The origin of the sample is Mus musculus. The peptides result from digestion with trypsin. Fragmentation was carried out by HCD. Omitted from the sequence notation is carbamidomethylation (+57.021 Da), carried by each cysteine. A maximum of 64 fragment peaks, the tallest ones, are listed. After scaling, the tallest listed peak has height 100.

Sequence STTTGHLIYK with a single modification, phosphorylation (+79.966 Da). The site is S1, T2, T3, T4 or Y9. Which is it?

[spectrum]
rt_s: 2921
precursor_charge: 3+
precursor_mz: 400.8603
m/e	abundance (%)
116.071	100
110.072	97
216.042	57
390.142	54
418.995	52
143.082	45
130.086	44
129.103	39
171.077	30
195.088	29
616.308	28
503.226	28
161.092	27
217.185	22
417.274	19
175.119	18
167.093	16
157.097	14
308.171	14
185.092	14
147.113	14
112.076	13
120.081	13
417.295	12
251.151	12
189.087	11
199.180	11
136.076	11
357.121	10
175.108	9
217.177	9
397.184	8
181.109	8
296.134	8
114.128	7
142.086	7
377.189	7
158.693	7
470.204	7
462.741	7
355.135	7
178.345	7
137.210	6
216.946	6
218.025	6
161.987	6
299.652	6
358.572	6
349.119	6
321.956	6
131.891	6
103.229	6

A fit to y2 at 390.142, y3 at 503.226 and y4 at 616.308 is obtained with Y9 and not with T4. Ion evidence (y2 at 390.142, y3 at 503.226 and y4 at 616.308) fits Y9, not T3. There is a fit between y2 at 390.142, y3 at 503.226 and y4 at 616.308 and Y9, and none between y2 at 390.142, y3 at 503.226 and y4 at 616.308 and T2. The location is Y9: STTTGHLIY(+79.97)K.

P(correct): 99%
Peak assignments:
m/z 147.113: y1
m/z 390.142: y2
m/z 503.226: y3
m/z 616.308: y4
m/z 377.189: y5 2+
m/z 189.087: b2
m/z 129.103: y1-H2O
m/z 130.086: y1-NH3
m/z 397.184: y6-NH3 2+
m/z 171.077: b2-H2O
m/z 161.092: a2
m/z 296.134: internal TGH
m/z 308.171: internal GHL
m/z 470.204: internal LIY(+79.97)
m/z 110.072: immonium H
m/z 136.076: immonium Y
m/z 216.042: immonium Y(ph)